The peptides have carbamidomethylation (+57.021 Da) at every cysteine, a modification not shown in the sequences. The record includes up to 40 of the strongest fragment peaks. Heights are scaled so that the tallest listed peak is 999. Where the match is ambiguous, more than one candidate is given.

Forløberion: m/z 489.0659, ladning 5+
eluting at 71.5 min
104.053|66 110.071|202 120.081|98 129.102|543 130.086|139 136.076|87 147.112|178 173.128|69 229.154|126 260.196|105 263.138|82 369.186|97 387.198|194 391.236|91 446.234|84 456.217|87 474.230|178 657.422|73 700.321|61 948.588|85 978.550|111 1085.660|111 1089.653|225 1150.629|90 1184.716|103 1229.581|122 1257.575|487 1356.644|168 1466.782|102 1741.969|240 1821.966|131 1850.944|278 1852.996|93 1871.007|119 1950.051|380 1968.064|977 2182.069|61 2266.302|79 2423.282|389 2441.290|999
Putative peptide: RETSPEQRGSEVHTKKTVMIK (prob. 99%)
Chemical formula: C102H177N33O34S | Share of listed intensity explained: 77% | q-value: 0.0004 | Protein match: Desmin (Des, P31001) | Taxon: Mus musculus
Peak identities: 2441.29 -> p, 1968.06 -> y17, 129.10 -> y1-H2O, 1257.58 -> b11, 1950.05 -> y17-H2O, 1850.94 -> b16, 1741.97 -> y15, 110.07 -> Imm-H, 387.20 -> b3, 147.11 -> y1, 474.23 -> b4, 1356.64 -> b12, 130.09 -> y1-NH3, 1229.58 -> a11, 1871.01 -> y16, 260.20 -> y2, 1184.72 -> y10, 369.19 -> b3-H2O, 1853.00 -> y16-H2O, 391.24 -> y3, 456.22 -> b4-H2O, 948.59 -> y8, 446.23 -> a4, 104.05 -> Imm-M, 700.32 -> b6

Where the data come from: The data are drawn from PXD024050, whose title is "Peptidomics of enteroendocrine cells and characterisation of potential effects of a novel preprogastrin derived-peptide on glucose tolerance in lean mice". Sampled organism(s): Mus musculus. No enzymatic digestion preceded the measurement of these peptides. Spectra from Q Exactive.